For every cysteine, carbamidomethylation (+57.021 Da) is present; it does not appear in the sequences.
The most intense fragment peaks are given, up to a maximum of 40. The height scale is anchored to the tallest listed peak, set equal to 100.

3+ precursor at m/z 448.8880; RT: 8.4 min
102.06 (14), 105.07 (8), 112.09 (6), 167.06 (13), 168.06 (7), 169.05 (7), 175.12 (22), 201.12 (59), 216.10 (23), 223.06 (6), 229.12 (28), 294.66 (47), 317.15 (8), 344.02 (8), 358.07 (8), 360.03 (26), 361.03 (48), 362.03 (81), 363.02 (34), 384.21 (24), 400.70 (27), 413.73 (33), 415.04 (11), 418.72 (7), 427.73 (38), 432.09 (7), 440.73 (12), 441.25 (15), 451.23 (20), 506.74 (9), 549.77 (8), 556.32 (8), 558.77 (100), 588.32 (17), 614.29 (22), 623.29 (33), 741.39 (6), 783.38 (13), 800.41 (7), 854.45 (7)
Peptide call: VESQTPDGEARR
Confidence in the match: very strong, 99%
Calculated monoisotopic mass: 1343.6430 Da
Precursor mass error: -0.6 ppm
Cleavages seen: 6 of 11
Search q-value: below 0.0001
From protein: succinate dehydrogenase (sdhA, Q0RE27)
Location: 594-605
Protein's organism: Frankia alni
Neutral mass: 1343.642 Da
Explained peaks:
102.06 14 immonium E
105.07 8 ?
112.09 6 immonium R-17
167.06 13 ?
168.06 7 ?
169.05 7 ?
175.12 22 y1
201.12 59 a2
216.10 23 internal-SQ
223.06 6 ?
229.12 28 b2
294.66 47 y5^2
317.15 8 internal-SQT
344.02 8 ?
358.07 8 ?
360.03 26 ?
361.03 48 ?
362.03 81 ?
363.02 34 ?
384.21 24 ?
400.70 27 y7^2
413.73 33 ?
415.04 11 ?
418.72 7 ?
427.73 38 ?
432.09 7 ?
440.73 12 ?
441.25 15 ?
451.23 20 y8^2
506.74 9 y9-17^2
549.77 8 y10-18^2
556.32 8 ?
558.77 100 y10^2
588.32 17 y5
614.29 22 y11-18^2
623.29 33 y11^2
741.39 6 ?
783.38 13 y7-17
800.41 7 y7
854.45 7 ?

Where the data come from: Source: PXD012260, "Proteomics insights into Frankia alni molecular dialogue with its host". The biological source of the sample is Frankia alni ACN14a. The sample: strain: ACN14a. Protein cleavage by trypsin. The mass spectrometer was Q Exactive.